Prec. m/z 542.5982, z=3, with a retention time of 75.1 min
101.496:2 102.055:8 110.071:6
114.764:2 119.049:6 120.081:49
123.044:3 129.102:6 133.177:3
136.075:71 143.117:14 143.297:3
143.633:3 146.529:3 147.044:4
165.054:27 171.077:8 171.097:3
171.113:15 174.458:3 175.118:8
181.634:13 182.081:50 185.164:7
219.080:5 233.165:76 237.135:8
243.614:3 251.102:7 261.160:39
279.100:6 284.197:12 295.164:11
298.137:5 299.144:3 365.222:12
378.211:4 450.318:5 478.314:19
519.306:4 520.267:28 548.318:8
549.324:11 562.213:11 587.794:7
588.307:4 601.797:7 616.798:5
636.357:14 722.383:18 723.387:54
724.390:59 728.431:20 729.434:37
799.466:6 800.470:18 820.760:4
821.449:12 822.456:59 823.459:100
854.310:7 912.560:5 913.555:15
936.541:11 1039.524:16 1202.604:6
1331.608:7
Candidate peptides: {"KIHVPEGYDYELY": 0.75}
Neutral mass: 1624.773 Da
Assignments:
ion	m/z
y1	182.081
y2	295.164
b4	478.314
b9	1039.524
b9^2	520.267
b10	1202.604
b10^2	601.797
b11	1331.608
a4	450.318
internal-PEGYD	562.213
Imm-E	102.055
Imm-H	110.071
Imm-Y	136.075

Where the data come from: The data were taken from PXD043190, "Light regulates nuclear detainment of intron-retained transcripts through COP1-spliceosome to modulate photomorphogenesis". organism=Arabidopsis thaliana. Recorded for this sample: genotype: DCS2 overexpression (YFP tag); treatment: immunoprecipitation bait DCS2 (YFP tag). Enzymatic digestion was performed using trypsin. Instrument: Orbitrap Fusion (fragmentation by HCD).